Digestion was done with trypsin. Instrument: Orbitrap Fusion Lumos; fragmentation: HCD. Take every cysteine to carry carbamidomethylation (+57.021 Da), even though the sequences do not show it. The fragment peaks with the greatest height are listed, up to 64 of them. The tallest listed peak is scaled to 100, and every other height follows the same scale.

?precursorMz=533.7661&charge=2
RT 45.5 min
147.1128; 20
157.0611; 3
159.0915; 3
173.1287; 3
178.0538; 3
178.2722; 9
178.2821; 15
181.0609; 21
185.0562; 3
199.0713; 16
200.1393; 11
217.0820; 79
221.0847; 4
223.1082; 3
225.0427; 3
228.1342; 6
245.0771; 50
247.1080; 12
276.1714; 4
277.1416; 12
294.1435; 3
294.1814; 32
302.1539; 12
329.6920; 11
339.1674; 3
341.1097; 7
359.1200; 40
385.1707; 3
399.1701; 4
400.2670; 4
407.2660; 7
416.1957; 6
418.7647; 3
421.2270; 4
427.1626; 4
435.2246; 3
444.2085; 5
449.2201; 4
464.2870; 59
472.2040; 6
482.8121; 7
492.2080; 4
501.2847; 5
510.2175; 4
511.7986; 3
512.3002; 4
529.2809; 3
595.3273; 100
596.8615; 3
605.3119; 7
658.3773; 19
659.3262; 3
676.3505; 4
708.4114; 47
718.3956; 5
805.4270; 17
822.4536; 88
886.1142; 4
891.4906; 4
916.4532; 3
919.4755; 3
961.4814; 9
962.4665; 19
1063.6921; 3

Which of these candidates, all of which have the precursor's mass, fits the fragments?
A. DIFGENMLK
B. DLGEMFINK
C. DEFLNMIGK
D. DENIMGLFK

D fits best. The counts of b and y ions that match are 1 for A, 1 for B, 3 for C and 10 for D.

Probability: 0.99
Assignments: 595.3273 = y5, 822.4536 = y7, 217.0820 = a2, 464.2870 = y4, 245.0771 = b2, 708.4114 = y6, 359.1200 = b3, 294.1814 = y2, 147.1128 = y1, 805.4270 = y7-NH3, 302.1539 = IMG internal, 200.1393 = NI-CO internal, 341.1097 = b3-H2O, 407.2660 = y3, 416.1957 = NIMG internal, 228.1342 = NI internal, 472.2040 = b4, 444.2085 = a4, 449.2201 = MGLF internal, 276.1714 = y2-H2O